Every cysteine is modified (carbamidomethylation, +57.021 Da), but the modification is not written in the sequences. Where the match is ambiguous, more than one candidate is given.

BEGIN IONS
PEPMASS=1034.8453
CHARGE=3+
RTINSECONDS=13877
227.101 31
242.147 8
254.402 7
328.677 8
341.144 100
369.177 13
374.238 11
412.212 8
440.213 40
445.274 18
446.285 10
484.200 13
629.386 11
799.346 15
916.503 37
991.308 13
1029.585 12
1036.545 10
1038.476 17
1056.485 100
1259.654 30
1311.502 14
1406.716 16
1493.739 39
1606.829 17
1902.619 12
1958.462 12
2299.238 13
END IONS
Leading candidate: KEPVGDDESVPENVLSFDDLTADALANLK selected as M+1 (fairly high, 90%)
Molecular formula: C134H213N33O51
Intensity explained: 80%
Bond coverage: 10 of 28
Source protein: Serine--tRNA ligase, cytoplasmic (SARS1, P49591)
Residues: 71-99
Organism: Homo sapiens
Precursor neutral mass: 3101.514 Da (M+1 peak)
Annotation:
227.10: internal-EP
341.14: internal-PEN
369.18: internal-PVGD
374.24: y(3)
440.21: internal-VPEN
445.27: y(4)
484.20: internal-PVGDD
629.39: y(6)
916.50: y(9)
1029.59: y(10)
1038.48: b(10)-18
1056.49: b(10)
1259.65: y(12)
1406.72: y(13)
1493.74: y(14)
1606.83: y(15)

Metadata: Sample origin: Homo sapiens. Digestion was done with trypsin. Precursor fragmentation: HCD.